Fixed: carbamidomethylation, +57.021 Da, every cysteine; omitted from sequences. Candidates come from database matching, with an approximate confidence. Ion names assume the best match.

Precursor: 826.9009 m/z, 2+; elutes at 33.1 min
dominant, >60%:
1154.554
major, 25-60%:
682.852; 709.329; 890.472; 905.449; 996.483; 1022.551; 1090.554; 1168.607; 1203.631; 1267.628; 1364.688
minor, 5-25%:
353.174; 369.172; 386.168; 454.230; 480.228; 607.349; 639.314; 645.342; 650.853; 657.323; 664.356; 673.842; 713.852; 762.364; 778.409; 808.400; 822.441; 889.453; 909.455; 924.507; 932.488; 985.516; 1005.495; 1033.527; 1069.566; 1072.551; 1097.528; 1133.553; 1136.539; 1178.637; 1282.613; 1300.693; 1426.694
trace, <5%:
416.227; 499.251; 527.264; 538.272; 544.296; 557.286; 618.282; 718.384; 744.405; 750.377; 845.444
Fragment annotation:
mz,ion
386.168,b4
416.227,y3-64
480.228,y3
499.251,b5
538.272,b6-18
639.314,b7-18
650.853,y12-64^2
657.323,b7
673.842,y12-18^2
682.852,y12^2
709.329,y5
744.405,y6-64
808.400,y6
909.455,y7
932.488,y8-64
996.483,y8
1033.527,y9-64
1090.554,y10-64
1097.528,y9
1136.539,y10-18
1154.554,y10
1203.631,y11-64
1267.628,y11
1300.693,y12-64
1364.688,y12
Possible identities: {"SSNPLGTSTVTQWM(ox)K": "99%"}
Neutral mass: 1651.787 Da

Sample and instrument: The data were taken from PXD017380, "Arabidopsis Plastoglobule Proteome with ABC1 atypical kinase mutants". Source species: Arabidopsis thaliana. Experimental condition: strain: Col-0; time: 2.5 weeks growth; medium: soil, 16 hour photoperiod. Digestion of the proteins employed trypsin. Spectrometer: Q Exactive.